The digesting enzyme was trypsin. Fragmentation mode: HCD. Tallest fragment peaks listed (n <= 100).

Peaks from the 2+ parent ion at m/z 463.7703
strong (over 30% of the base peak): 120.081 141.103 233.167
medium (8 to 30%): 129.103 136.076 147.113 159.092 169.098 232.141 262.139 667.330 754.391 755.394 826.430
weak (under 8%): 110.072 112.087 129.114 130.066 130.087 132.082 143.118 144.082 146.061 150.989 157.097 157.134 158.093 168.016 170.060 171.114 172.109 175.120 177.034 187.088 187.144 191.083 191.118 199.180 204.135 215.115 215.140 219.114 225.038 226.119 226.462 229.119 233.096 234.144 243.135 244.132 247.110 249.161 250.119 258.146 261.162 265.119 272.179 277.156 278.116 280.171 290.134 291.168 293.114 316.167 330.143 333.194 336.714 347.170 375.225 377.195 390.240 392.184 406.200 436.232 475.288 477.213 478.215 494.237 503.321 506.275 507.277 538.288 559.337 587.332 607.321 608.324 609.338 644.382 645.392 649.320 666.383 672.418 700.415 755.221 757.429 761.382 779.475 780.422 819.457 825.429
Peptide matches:
  FLYLVSGK (confidence 85%)
  LFYKIDK (confidence 10%)
The evidence is split between these peptides.
Chemical formula: C46H71N9O11; Calculated mass: 925.5273 Da; Precursor error: -1.4 ppm; Intensity explained: 36%; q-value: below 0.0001; Stretches of unproven order: none
Peaks accounted for (first sequence): imm. F 120.081, y1-H2O 129.103, y1-NH3 130.087, imm. Y 136.076, y1 147.113, y2 204.135, int VSG-H2O 226.119, a2 233.167, int VSG 244.132, b2 261.162, y3 291.168, y4 390.240, y5 503.321, y6 666.383, y7 779.475, b7 780.422